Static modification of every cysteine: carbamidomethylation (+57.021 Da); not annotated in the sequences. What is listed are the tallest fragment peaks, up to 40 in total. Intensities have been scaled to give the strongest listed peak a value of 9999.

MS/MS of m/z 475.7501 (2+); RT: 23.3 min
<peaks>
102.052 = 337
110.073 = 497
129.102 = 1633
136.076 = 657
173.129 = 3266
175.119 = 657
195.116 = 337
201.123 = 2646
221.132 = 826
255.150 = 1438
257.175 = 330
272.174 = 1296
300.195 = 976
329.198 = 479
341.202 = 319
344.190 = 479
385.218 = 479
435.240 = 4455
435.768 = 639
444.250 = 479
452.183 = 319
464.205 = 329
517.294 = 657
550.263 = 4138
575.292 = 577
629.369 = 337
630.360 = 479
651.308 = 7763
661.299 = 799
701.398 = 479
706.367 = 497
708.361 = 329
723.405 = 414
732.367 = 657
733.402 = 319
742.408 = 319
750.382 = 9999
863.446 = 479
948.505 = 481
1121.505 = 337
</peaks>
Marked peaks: 136.08: imm. Y; 173.13: a2; 175.12: y1; 201.12: b2; 255.15: y2-NH3; 272.17: y2; 300.20: b3; 435.24: y3; 550.26: y4; 651.31: y5; 732.37: y6-H2O; 750.38: y6; 863.45: y7
Ranking:
* SLVTDYPR: 99%
Mods: none; Mass error: -1.3 ppm; Matched intensity: 74%

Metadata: Origin (species): Cyprinus carpio. Sample details: material: skin mucus; treatment: Ichthyophthirius multifiliis exposure by cohabitation; time: 9 days post-exposure; group: exposed 9 days. The protease here was trypsin. Instrument used: TripleTOF 5600.